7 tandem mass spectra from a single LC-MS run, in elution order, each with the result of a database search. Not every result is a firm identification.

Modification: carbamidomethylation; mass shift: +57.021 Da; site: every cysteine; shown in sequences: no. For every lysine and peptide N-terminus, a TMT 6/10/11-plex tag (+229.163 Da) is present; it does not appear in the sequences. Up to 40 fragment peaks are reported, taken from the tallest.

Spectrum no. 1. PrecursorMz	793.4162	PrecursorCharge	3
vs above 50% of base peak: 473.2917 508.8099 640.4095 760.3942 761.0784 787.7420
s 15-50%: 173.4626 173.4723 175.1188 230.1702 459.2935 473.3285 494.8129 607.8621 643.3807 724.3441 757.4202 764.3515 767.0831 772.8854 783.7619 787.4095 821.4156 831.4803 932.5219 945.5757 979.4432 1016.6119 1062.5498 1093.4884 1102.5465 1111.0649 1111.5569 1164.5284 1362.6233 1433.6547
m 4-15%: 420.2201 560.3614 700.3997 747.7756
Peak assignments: 175.1188 is y1 +R, 420.2201 is y4 +SSA, 764.3515 is y7 +NTE, 979.4432 is y9 +NT, 1093.4884 is y10 +N, 1164.5284 is y11 +A, 1362.6233 is y13 +PT, 1433.6547 is y14 +A, 945.5757 is b4, 473.2917 is b4++, 1016.6119 is b5 +A, 508.8099 is b5++, 607.8621 is b7++ +PT, 643.3807 is b8++ +A, 700.3997 is b9++ +N, 757.4202 is b10++ +N, 787.4095 is prec-H2O+++, 787.7420 is prec-NH3+++, 230.1702 is whole tag
Matches:
1. QKTEAPTANNTNTESSAR, 99%
Theoretical neutral mass: 2377.2239 Da; Mass error: +1.2 ppm; Bond coverage: 9 of 17; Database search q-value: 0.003; Protein: Uncharacterized protein (CTHT_0025970, G0S697); Organism: Chaetomium thermophilum; Precursor neutral mass: 2377.227 Da

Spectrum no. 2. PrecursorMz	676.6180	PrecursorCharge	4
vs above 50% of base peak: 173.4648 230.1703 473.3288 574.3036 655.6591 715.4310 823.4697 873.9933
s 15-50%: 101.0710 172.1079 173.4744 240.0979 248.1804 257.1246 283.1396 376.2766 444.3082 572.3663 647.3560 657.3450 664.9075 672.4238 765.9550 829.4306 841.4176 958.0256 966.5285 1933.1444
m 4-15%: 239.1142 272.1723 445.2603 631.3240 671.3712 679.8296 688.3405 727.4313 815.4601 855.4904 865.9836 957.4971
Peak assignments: no assignments
Matches: no confident match
Precursor neutral mass: 2702.443 Da

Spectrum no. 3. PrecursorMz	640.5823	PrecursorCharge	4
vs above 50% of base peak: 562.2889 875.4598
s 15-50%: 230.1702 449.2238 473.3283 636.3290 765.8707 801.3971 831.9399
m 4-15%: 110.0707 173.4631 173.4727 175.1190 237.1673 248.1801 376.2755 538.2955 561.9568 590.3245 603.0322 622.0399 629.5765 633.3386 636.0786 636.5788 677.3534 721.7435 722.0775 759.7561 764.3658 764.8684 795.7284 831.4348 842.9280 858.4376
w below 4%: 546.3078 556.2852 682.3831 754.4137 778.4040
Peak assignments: 175.1190 is y1 +R, 590.3245 is y5, 677.3534 is y6 +S, 778.4040 is y7 +T, 875.4598 is y8 +P, 546.3078 is b3 +TNT, 633.3386 is b4 +S, 682.3831 is b9++, 842.9280 is b12++ +PSD[Cation:Na], 858.4376 is y8-NH3, 801.3971 is b6-NH3, 636.0786 is prec-H2O++++, 636.3290 is prec-NH3++++, 230.1702 is whole tag, 636.5788 is prec-NH3++++ M+1
Matches:
1. TNTSANTSKPSDPTSSTINR plus a sodium ion in place of a proton (+21.982 Da), site not determined, 40%
2. none of these, 60%
Precursor neutral mass: 2558.300 Da

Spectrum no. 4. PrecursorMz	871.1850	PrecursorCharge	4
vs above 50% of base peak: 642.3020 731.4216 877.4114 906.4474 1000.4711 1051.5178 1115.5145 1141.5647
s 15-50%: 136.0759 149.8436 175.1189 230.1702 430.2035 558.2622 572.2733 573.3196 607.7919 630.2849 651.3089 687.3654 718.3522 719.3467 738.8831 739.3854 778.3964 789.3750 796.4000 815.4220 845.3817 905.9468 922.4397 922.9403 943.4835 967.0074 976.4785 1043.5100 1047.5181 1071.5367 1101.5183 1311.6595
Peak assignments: 175.1189 is y1 +R, 731.4216 is y7, 738.8831 is y13++, 796.4000 is y14++ +D, 922.4397 is y16++ +HD, 1043.5100 is y18++ +EI, 1141.5647 is y20++ +PV, 573.3196 is b3 +QSQ, 687.3654 is b4 +N, 815.4220 is b5 +Q, 943.4835 is b6 +Q, 1071.5367 is b7 +Q, 136.0759 is Y immonium, 230.1702 is whole tag, 739.3854 is y13++ M+1, 922.9403 is y16++ M+1
Matches:
1. QSQNQQQQPVEIHDDEPARYEPPPPPAR with an M+1 precursor, 90%
Theoretical neutral mass: 3479.7021 Da; Bond coverage: 12 of 27; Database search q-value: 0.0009; Protein: Uncharacterized protein (CTHT_0029570, G0S8E2); Organism: Chaetomium thermophilum; Precursor neutral mass: 3480.711 Da (M+1 peak)

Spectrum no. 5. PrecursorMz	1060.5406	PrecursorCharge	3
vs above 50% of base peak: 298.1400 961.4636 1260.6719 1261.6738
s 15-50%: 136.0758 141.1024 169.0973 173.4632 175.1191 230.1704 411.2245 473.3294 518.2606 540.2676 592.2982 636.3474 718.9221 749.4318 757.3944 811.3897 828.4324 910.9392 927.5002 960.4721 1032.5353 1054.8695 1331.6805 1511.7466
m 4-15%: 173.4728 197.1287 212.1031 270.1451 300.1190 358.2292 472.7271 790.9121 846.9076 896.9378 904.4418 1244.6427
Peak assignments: 175.1191 is y1 +R, 636.3474 is y5, 749.4318 is y6 +I, 1260.6719 is y11, 1331.6805 is y25++, 358.2292 is b2 +GA, 518.2606 is b3 +C, 904.4418 is b7, 961.4636 is b8 +G, 1054.8695 is prec-NH3+++, 298.1400 is PAE internal, 411.2245 is PAEI internal, 230.1704 is whole tag, 1261.6738 is y11 M+1
Matches:
1. GACPTTSGVPAEIEAQVPNSNVIFSNIR with a sodium ion in place of a proton (+21.982 Da) (unlocalised), 40%
2. none of these, 60%
Precursor neutral mass: 3178.600 Da

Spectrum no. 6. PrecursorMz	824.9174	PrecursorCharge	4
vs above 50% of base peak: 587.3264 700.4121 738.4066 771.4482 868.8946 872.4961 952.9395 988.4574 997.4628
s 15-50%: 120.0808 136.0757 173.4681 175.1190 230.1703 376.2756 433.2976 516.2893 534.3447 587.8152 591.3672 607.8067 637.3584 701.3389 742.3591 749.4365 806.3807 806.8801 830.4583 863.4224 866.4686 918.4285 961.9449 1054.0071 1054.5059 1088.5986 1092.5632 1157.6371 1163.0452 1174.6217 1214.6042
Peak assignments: 376.2756 is y1 +K, 433.2976 is y2 +G, 534.3447 is y3 +T, 591.3672 is y4 +G, 749.4365 is y6 +GT, 1214.6042 is b9, 607.8067 is b9++, 742.3591 is b12++ +PGD, 806.8801 is b13++ +E, 863.4224 is b14++ +L, 120.0808 is F immonium, 136.0757 is Y immonium, 230.1703 is whole tag
Matches:
1. N[Deamidated]GVAVHEYNPGDELNFLGYLN[Deamidated]GTGTGK, 55%
2. N[Deamidated]GVAVHEYNPGDELN[Deamidated]FLGYLNGTGTGK, 15%
3. N[Deamidated]GVAVHEYNPGDELNFLGYLNGTGTGK with an M+1 precursor, 10%
4. NGVAVHEYN[Deamidated]PGDELNFLGYLN[Deamidated]GTGTGK, 10%
5. none of these, 10%
Protein: Pyrroloquinoline quinone-dependent pyranose dehydrogenase beta-propeller domain-containing protein (CTHT_0064430, G0SEP0); Organism: Chaetomium thermophilum; Precursor neutral mass: 3295.640 Da

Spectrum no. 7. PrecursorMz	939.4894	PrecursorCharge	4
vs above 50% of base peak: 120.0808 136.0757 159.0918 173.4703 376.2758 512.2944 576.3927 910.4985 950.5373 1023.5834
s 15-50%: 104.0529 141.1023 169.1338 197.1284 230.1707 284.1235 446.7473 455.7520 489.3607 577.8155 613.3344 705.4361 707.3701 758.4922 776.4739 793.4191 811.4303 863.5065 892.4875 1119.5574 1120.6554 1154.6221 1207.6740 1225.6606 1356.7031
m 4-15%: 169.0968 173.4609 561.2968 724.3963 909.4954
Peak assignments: 376.2758 is y1 +K, 489.3607 is y2 +L, 576.3927 is y3 +S, 705.4361 is y4 +E, 776.4739 is y5 +A, 863.5065 is y6 +S, 950.5373 is y7 +S, 1207.6740 is y10 +SGI, 104.0529 is M immonium, 120.0808 is F immonium, 136.0757 is Y immonium, 230.1707 is whole tag
Matches:
1. YN[Deamidated]LTSVLMAMGITDVFSSSANLSGISSAESLK with an M+2 precursor, 40%
2. YNLTSVLMAMGITDVFSSSAN[Deamidated]LSGISSAESLK with an M+2 precursor, 30%
3. YNLTSVLMAMGITDVFSSSANLSGISSAESLK with an M+3 precursor, 20%
A deamidated peptide is hard to tell from a heavier isotope of the unmodified one.
Protein: Ovalbumin (SERPINB14, P01012); Organism: Gallus gallus; Precursor neutral mass: 3753.928 Da (M+2 peak)

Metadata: The origin of the sample is Thermochaetoides thermophila. Experimental condition: strain: CGMCC 3.17990; material: mycelium; medium: CCM medium; time: 3 days growth; temperature: 30, 50 and 55 °C mixed in one TMT set; fraction: 1. Proteins were subjected to digestion with trypsin. Spectra were acquired by HCD fragmentation; the instrument was Q Exactive Plus.